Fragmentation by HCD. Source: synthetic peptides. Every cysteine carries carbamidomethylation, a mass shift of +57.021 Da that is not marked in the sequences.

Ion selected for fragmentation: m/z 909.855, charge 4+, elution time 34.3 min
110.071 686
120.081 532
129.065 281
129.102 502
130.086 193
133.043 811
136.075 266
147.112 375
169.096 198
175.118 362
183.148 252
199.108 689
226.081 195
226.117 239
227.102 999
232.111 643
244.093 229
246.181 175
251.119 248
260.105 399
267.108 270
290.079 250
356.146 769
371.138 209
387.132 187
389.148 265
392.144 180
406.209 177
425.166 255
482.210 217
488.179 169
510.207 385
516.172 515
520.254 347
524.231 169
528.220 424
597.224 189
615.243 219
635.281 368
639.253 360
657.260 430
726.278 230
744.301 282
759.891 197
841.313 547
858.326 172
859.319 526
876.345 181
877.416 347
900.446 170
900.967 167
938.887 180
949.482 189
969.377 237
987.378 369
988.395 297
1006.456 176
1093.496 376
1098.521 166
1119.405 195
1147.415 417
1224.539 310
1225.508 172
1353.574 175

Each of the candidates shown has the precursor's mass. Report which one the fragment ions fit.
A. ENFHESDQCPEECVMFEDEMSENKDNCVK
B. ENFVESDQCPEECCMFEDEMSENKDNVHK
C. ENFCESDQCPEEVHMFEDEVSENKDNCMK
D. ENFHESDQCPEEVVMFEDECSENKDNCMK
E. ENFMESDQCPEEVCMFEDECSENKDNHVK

Answer: A, ENFHESDQCPEECVMFEDEMSENKDNCVK. Counting the matched b and y ions gives 17 for A, 2 for B, 5 for C, 8 for D and 3 for E.

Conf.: near certain
Peak annotations:
| m/z | ion |
|---|---|
| 110.07 | immonium H |
| 120.08 | immonium F |
| 129.10 | y1-18 |
| 130.09 | y1-17 |
| 133.04 | immonium C(cam) |
| 147.11 | y1 |
| 199.11 | int. PE-28 |
| 226.08 | b2-18 |
| 227.10 | int. PE |
| 232.11 | int. CV-28 |
| 244.09 | b2 |
| 246.18 | y2 |
| 260.11 | int. CV |
| 267.11 | int. HE |
| 290.08 | int. EC |
| 356.15 | int. PEE |
| 371.14 | int. ECV-18 |
| 387.13 | int. CPE |
| 389.15 | int. ECV |
| 392.14 | int. FED |
| 406.21 | y3 |
| 510.21 | b4-18 |
| 516.17 | int. CPEE |
| 520.25 | y4 |
| 528.22 | b4 |
| 615.24 | int. PEECV |
| 635.28 | y5 |
| 639.25 | b5-18 |
| 657.26 | b5 |
| 726.28 | b6-18 |
| 744.30 | b6 |
| 841.31 | b7-18 |
| 859.32 | b7 |
| 877.42 | y7 |
| 969.38 | b8-18 |
| 987.38 | b8 |
| 1006.46 | y8 |
| 1093.50 | y9 |
| 1147.42 | b9 |
| 1224.54 | y10 |
| 1353.57 | y11 |